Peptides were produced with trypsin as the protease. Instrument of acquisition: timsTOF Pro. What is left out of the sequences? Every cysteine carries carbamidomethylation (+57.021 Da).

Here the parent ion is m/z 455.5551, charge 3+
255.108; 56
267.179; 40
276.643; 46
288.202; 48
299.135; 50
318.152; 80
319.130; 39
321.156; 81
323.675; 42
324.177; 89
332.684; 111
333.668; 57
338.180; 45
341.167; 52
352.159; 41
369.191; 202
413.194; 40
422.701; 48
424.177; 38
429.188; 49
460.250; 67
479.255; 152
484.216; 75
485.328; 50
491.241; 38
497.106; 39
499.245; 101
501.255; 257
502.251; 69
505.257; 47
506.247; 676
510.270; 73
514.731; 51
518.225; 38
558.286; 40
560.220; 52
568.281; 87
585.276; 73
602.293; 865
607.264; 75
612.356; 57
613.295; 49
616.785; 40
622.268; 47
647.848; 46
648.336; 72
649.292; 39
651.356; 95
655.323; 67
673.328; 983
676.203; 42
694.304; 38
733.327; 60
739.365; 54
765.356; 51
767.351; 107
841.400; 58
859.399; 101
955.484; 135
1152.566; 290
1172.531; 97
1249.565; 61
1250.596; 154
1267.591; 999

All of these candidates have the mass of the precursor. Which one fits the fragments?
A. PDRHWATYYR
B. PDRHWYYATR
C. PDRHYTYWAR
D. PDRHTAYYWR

Answer: A
Compare the matched b and y ions: 9 for A, 7 for B, 5 for C and 6 for D.

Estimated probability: 99%
Fragment matches: 338.180 is y2 | 501.255 is y3 | 602.293 is y4 | 673.328 is y5 | 859.399 is y6 | 1152.566 is y8 | 1267.591 is y9 | 369.191 is b3 | 506.247 is b4 | 321.156 is y2-NH3 | 484.216 is y3-NH3 | 585.276 is y4-NH3 | 655.323 is y5-H2O | 841.400 is y6-H2O | 568.281 is y8-NH3++ | 1249.565 is y9-H2O | 352.159 is b3-NH3 | 1172.531 is b9-H2O